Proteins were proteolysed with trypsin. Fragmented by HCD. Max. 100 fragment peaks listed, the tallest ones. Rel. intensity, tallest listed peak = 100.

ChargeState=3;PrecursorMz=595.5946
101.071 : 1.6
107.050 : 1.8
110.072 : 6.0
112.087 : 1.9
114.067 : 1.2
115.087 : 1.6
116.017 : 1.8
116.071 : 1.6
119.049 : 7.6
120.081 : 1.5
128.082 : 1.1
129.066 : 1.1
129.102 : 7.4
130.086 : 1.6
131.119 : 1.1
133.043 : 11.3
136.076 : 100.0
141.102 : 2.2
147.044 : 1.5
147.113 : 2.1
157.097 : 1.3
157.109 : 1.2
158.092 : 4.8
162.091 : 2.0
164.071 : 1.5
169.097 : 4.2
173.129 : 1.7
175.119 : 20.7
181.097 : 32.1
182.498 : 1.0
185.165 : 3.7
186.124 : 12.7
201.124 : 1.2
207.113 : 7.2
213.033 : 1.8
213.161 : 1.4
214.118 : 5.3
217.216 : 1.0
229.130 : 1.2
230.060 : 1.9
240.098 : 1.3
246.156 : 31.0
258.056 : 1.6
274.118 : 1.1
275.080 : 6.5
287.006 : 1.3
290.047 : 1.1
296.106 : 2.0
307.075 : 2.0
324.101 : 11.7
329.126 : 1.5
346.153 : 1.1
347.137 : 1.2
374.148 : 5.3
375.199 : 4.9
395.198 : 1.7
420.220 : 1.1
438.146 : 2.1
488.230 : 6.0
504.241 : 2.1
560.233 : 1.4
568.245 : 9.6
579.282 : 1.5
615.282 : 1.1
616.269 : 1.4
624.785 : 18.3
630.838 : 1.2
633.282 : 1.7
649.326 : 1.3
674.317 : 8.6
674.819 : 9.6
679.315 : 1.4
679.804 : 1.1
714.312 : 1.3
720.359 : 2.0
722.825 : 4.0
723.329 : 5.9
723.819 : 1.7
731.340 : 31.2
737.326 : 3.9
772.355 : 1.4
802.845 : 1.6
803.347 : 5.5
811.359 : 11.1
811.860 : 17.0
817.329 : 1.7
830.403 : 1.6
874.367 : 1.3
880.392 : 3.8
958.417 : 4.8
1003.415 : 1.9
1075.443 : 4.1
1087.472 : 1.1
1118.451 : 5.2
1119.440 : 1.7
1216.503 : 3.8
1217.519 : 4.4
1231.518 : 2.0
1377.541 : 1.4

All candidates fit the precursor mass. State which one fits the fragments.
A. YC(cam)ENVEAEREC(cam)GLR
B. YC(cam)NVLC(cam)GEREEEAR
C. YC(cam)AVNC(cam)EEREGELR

B

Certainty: almost certain, 99%
Peaks accounted for: 136.076 [imm Y]; 731.340 [y12^2]; 246.156 [y2]; 175.119 [y1]; 624.785 [y10^2]; 811.860 [y13^2 13C]; 186.124 [internal-NV-CO]; 324.101 [b2]; 133.043 [imm C(cam)]; 811.359 [y13^2]; 568.245 [y9^2]; 674.819 [y11^2 13C]; 674.317 [y11^2]; 275.080 [internal-C(cam)N]; 488.230 [y8^2]; 723.329 [y12-NH3^2 13C]; 214.118 [internal-NV]; 374.148 [internal-C(cam)NV]; 1118.451 [y9-NH3]; 375.199 [y3]; 958.417 [y8-NH3]; 158.092 [y1-NH3]; 722.825 [y12-NH3^2]; 185.165 [internal-VL-CO]; 438.146 [b3]; 504.241 [y4]; 296.106 [a2]; 112.087 [imm R-NH3]; 395.198 [y6^2]; 633.282 [y5]; 802.845 [y13-NH3^2]; 213.161 [internal-VL]; 772.355 [y6-NH3]; 229.130 [y2-NH3]; 157.109 [y1-H2O]; 615.282 [y5-H2O]